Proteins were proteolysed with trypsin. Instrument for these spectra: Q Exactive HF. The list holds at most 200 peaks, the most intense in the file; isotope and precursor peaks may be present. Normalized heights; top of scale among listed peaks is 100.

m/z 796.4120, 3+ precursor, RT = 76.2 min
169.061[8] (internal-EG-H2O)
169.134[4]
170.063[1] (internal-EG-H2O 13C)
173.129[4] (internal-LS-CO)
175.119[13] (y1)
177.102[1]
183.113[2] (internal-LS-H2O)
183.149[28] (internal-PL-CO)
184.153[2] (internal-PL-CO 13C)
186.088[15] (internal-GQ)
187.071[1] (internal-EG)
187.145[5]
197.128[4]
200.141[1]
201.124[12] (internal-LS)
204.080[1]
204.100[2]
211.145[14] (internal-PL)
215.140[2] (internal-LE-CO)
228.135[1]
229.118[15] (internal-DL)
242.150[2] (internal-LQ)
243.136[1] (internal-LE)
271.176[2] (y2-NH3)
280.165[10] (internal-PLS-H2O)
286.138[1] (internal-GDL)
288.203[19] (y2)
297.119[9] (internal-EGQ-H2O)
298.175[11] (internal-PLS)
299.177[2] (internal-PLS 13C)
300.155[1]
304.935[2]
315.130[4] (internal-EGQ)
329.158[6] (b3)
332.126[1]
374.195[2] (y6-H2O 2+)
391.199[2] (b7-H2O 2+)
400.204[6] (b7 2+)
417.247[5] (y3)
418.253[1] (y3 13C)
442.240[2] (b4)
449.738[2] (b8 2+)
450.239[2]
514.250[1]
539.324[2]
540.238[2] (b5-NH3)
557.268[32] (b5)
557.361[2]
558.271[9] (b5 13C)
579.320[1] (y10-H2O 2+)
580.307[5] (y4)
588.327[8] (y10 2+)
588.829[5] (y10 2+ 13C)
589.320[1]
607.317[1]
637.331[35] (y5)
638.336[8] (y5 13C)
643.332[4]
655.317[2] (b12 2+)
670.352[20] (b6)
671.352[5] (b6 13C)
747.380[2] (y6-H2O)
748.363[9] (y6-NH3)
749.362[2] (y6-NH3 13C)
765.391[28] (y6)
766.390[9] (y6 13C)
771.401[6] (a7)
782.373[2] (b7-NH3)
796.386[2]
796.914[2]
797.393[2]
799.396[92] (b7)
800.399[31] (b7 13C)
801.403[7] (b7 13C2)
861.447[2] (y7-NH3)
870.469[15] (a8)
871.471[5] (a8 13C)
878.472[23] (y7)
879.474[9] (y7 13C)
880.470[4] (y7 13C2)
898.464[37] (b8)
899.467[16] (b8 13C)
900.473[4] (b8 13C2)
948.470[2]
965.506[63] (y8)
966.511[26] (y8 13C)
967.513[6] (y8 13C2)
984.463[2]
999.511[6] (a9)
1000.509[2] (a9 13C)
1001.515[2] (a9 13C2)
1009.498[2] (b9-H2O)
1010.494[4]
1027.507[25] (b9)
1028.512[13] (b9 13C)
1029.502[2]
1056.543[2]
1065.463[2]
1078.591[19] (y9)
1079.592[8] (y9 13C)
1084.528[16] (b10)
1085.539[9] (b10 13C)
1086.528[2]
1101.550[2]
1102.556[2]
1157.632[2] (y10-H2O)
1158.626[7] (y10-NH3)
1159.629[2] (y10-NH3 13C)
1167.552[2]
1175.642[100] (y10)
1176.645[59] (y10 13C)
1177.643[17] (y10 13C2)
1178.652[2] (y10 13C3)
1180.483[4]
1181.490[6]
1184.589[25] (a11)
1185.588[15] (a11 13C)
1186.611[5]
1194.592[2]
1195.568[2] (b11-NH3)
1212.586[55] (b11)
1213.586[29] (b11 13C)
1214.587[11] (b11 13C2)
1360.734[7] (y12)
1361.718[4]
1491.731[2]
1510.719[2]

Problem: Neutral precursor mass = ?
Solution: 2386.214 Da. Working: subtract the proton mass 1.00728 from the m/z, then multiply by 3.

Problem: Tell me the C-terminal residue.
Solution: Arginine, written R.

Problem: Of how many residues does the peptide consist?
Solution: The peptide has 21 residues.

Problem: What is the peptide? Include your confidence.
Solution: {"RGDLDLEVEGQPLSLQGYELR": "very high"}

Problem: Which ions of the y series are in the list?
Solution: y1, y2, y3, y4, y5, y6, y7, y8, y9, y10 and y12.

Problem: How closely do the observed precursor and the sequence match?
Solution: m/z (calc) = 796.4116; error = +0.6 ppm.